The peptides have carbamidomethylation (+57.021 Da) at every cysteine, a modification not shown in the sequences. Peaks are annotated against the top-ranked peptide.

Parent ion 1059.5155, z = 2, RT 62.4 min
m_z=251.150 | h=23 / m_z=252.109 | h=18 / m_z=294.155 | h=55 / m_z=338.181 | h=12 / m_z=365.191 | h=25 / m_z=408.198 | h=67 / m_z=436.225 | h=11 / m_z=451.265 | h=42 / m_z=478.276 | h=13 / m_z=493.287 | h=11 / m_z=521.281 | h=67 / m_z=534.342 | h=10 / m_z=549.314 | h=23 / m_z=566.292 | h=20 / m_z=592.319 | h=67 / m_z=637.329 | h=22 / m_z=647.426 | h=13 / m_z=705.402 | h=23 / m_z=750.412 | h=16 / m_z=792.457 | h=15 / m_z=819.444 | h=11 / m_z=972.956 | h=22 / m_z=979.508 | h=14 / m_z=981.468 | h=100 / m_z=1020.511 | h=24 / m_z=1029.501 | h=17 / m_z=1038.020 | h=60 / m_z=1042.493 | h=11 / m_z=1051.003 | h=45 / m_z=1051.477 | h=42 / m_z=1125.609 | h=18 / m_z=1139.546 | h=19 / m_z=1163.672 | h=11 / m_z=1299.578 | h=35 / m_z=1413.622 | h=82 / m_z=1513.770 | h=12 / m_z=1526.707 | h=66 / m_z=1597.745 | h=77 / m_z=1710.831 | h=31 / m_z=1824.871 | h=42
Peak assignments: 338.181 = y2 +YR, 451.265 = y3 +L, 566.292 = y4 +D, 637.329 = y5 +A, 750.412 = y6 +L, 1139.546 = y9 +CTQ, 1299.578 = y10 +C, 1413.622 = y11 +N, 1526.707 = y12 +L, 1597.745 = y13 +A, 1710.831 = y14 +L, 1824.871 = y15 +N, 981.468 = y16++ +H, 294.155 = b2 +(carb)-IH, 408.198 = b3 +N, 521.281 = b4 +L, 592.319 = b5 +A, 705.402 = b6 +L, 819.444 = b7 +N, 972.956 = y16-NH3++, 493.287 = a4, 1051.003 = parent-NH3++, 252.109 = int HN, 365.191 = int HNL
Candidate: (carb)-IHNLALNCCTQLADLYR
Estimated probability: 0.99
Mods: carbamylation on the N-terminus | Precursor mass error: +0.9 ppm | Explained intensity: 75% | Source protein: Protein transport protein Sec24C (SEC24C, P53992) | Residues: 824-840 | Observed mass: 2117.016 Da | Residues whose order the peaks leave open: C9-Q11, Y16-R17

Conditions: Source species: Homo sapiens. The sample: strain: BT-474; material: cultured breast cancer cells; extract: full proteome, hydrophilic strong anion exchange fractionation; fraction: 9. Proteins were proteolysed with trypsin. The data were collected using HCD fragmentation.